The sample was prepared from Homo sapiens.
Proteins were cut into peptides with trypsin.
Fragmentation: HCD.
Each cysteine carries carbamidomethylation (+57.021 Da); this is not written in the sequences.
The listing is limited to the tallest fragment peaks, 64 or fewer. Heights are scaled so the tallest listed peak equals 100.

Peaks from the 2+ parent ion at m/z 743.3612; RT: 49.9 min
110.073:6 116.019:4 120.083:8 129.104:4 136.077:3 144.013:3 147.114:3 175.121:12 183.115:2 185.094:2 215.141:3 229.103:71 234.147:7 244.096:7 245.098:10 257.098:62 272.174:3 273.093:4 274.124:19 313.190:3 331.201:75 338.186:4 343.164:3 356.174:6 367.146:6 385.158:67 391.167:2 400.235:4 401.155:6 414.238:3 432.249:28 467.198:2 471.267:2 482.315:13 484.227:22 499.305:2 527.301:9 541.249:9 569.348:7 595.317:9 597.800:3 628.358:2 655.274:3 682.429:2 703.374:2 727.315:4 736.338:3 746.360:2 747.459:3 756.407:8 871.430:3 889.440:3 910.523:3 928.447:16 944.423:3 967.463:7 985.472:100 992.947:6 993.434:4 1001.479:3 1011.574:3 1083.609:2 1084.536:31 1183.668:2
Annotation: 147.114 is y1 | 234.147 is y2 | 331.201 is y3 | 432.249 is y4 | 595.317 is y5 | 871.430 is y7 | 928.447 is y8 | 985.472 is y9 | 1084.536 is y10 | 274.124 is b2 | 129.104 is y1-H2O | 313.190 is y3-H2O | 414.238 is y4-H2O | 967.463 is y9-H2O | 597.800 is y11-H2O^2+ | 385.158 is b3-NH3 | 484.227 is b4-NH3 | 541.249 is b5-NH3 | 727.315 is b7-NH3 | 185.094 is PS internal | 244.096 is GGE internal | 343.164 is VGGE internal | 391.167 is GGEF internal | 120.083 is immonium F | 136.077 is immonium Y
Proposed sequence: CIQVGGEFYTPSK
Match probability: 0.99
Theoretical neutral mass: 1484.6970 Da
Explained intensity: 60%
Source protein: Autoimmune regulator (AIRE, O43918)
Species: Homo sapiens